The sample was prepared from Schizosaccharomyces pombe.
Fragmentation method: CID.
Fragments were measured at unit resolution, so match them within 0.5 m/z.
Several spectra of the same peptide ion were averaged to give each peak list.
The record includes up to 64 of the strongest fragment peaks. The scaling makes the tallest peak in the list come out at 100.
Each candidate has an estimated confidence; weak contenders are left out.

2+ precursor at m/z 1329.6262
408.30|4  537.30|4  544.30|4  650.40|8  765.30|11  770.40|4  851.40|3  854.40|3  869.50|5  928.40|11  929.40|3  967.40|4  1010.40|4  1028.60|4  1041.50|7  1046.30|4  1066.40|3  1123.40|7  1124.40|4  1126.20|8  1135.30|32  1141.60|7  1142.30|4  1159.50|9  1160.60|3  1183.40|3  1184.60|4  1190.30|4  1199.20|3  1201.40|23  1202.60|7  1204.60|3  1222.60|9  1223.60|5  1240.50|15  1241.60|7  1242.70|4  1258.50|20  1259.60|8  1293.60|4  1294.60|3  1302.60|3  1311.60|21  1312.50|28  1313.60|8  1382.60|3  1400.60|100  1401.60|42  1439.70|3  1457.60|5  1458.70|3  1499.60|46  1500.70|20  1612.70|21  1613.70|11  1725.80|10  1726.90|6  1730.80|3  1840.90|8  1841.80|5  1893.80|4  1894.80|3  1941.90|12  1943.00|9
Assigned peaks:
* 408.30 = y4
* 537.30 = y5 +E
* 650.40 = y6 +L
* 765.30 = y7 +D
* 928.40 = y8 +Y
* 1041.50 = y9 +L
* 1201.40 = y10 +C(+57.02)
* 1400.60 = y12 +AQ
* 1499.60 = y13 +V
* 1612.70 = y14 +L
* 1725.80 = y15 +L
* 1840.90 = y16 +D
* 1941.90 = y17 +T
* 1135.30 = y20++ +PTE
* 1199.20 = y21++ +Q
* 1046.30 = b10
* 1159.50 = b11 +L
* 1258.50 = b12 +V
* 1457.60 = b14 +AQ
* 1730.80 = b16 +C(+57.02)L
* 1893.80 = b17 +Y
* 1183.40 = y10-H2O
* 1184.60 = y10-NH3
* 1382.60 = y12-H2O
* 854.40 = y15-H2O++
* 1141.60 = b11-H2O
* 1240.50 = b12-H2O
* 1311.60 = b13-H2O
* 1439.70 = b14-H2O
* 1312.50 = y11-NH3 or b13-NH3
* 929.40 = y8 13C
* 1160.60 = b11 13C
* 1202.60 = y10 13C
* 1259.60 = b12 13C
* 1401.60 = y12 13C
* 1458.70 = b14 13C
* 1500.70 = y13 13C
* 1613.70 = y14 13C
* 1726.90 = y15 13C
* 1841.80 = y16 13C
* 1894.80 = b17 13C
* 1943.00 = y17 13C
Match: SSSQPTETDLLVAQC(+57.02)LYDLESSSK 99%
Elemental formula: C111H180N28O45S
Organism: Schizosaccharomyces pombe
Residues the ladder does not order: P5-E7, A13-Q14, S21-K24